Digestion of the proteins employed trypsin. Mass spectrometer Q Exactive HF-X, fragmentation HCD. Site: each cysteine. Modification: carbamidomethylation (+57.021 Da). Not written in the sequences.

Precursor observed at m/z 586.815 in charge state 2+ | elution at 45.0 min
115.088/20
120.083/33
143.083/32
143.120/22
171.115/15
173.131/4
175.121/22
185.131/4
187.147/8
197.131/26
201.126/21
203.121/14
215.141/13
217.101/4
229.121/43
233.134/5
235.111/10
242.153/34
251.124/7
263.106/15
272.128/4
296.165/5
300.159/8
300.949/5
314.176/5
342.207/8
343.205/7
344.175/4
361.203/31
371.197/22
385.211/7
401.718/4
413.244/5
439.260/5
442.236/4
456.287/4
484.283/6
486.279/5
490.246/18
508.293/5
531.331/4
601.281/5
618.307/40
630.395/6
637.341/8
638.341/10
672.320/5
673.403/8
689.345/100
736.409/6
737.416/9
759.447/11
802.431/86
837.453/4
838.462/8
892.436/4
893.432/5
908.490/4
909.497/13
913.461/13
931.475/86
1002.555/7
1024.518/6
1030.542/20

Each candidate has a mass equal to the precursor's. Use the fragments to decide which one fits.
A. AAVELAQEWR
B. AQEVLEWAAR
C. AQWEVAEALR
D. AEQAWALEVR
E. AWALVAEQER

A, i.e. AAVELAQEWR. Matched b and y ions: 13 for A, 1 for B, 1 for C, 1 for D and 2 for E.

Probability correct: 0.99
Ions assigned: 115.088 = a2, 143.083 = b2, 143.120 = internal AV-CO, 171.115 = internal AV, 175.121 = y1, 185.131 = internal LA, 201.126 = internal VE-CO, 229.121 = internal VE, 242.153 = b3, 296.165 = internal ELA-H2O, 300.159 = internal AVE, 314.176 = internal ELA, 342.207 = internal VEL, 343.205 = a4, 344.175 = y2-NH3, 361.203 = y2, 371.197 = b4, 401.718 = y6(2+), 413.244 = internal AVEL, 442.236 = internal ELAQ, 456.287 = a5, 484.283 = b5, 490.246 = y3, 601.281 = y4-NH3, 618.307 = y4, 672.320 = y5-NH3, 689.345 = y5, 802.431 = y6, 913.461 = y7-H2O, 931.475 = y7, 1030.542 = y8
Likely also present: FDATVEVAYR (2+), giving 263.106 = b2, 508.293 = y4, 637.341 = y5, 736.409 = y6, 837.453 = y7, 908.490 = y8